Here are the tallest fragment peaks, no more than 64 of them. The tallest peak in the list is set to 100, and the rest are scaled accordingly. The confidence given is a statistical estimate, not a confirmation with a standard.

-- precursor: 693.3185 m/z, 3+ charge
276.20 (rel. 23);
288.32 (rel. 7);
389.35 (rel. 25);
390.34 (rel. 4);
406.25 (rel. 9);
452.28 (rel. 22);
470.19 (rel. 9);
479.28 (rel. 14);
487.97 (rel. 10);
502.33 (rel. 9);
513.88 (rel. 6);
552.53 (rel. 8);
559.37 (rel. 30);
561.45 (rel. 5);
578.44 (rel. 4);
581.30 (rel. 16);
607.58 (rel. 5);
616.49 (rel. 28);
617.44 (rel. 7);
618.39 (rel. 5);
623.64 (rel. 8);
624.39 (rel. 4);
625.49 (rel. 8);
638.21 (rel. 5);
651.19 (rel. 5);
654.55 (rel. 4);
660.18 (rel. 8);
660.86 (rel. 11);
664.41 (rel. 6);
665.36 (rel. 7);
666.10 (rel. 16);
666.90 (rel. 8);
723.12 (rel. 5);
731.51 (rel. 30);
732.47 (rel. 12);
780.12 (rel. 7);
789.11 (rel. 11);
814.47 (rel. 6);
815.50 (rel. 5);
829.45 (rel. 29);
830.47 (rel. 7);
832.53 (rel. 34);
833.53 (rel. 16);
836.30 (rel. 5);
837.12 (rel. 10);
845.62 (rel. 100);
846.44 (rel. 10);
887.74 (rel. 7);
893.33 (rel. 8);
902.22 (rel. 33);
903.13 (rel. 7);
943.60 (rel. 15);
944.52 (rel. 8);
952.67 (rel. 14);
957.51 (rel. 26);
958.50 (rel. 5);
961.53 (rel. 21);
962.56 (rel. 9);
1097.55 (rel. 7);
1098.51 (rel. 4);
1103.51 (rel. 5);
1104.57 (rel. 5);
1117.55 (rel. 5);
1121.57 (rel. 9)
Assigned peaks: [(276.20, "y2"), (389.35, "y3"), (390.34, "y3+i"), (452.28, "b1"), (479.28, "b5^2"), (502.33, "y4"), (552.53, "y9-H2O^2"), (559.37, "b6^2"), (561.45, "y9^2"), (581.30, "b2"), (616.49, "y5"), (617.44, "y5+i"), (625.49, "y10^2"), (664.41, "b3-H2O"), (731.51, "y6"), (732.47, "y6+i"), (789.11, "b10^2"), (829.45, "b4"), (830.47, "b4+i"), (832.53, "y7"), (833.53, "y7+i"), (845.62, "b11^2"), (902.22, "b12^2"), (943.60, "b13-H2O^2 or y8-H2O"), (952.67, "b13^2"), (957.51, "b5"), (958.50, "b5+i"), (961.53, "y8"), (962.56, "y8+i"), (1117.55, "b6"), (1121.57, "y9")]
Top hit: [+304.2054]-M[+15.9949]ETM[+15.9949]QC[+57.0215]ETDNLITR
P(correct): 99%
Precursor neutral mass: 2076.934 Da
Residues whose order the peaks leave open: T3-M4

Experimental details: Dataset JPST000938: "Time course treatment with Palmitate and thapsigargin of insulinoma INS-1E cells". The sample originates from Rattus rattus. Conditions of this sample: material: INS-1E insulinoma cells; strain: INS-1E. Digested with trypsin. Measured on LTQ Orbitrap Velos (CID). Fragment m/z values are accurate only to about 0.5.